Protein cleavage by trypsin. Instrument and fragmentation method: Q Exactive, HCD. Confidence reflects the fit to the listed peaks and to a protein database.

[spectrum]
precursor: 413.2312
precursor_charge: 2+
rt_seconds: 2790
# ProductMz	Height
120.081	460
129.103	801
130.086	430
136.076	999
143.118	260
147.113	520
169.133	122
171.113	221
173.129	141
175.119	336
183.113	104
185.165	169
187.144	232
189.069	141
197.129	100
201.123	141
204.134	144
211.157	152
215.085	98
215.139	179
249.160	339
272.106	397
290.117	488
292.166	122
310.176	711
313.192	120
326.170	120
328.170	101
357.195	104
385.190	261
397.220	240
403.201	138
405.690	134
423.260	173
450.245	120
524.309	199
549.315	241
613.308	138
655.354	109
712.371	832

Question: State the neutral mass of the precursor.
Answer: (m/z − 1.00728) × 2 = 824.448 Da.

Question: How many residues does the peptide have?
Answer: 7 amino acid residues.

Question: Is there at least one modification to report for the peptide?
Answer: No, there is none to report.

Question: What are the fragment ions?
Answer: 147.11 = y1 +K; 310.18 = y2 +Y; 423.26 = y3 +L; 524.31 = y4 +T; 655.35 = y5 +M; 712.37 = y6 +G; 171.11 = b2 +IG; 403.20 = b4 +MT; 129.10 = y1-H2O; 130.09 = y1-NH3; 292.17 = y2-H2O; 385.19 = b4-H2O; 143.12 = a2; 187.14 = internal TL-CO; 189.07 = internal GM; 197.13 = internal TL-H2O; 215.14 = internal TL; 272.11 = internal GMT-H2O; 290.12 = internal GMT; 136.08 = Y immonium

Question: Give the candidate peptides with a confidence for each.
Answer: IGMTLYK
Estimated confidence: confident
Other contenders: none in contention

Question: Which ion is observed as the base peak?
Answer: What appears at m/z 136.076 is Y immonium, namely the immonium ion of tyrosine.

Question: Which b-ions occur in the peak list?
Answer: b2 and b4.

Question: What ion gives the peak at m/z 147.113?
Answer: m/z 147.113 is assigned as y1, that is, the last residue (K), charge 1+.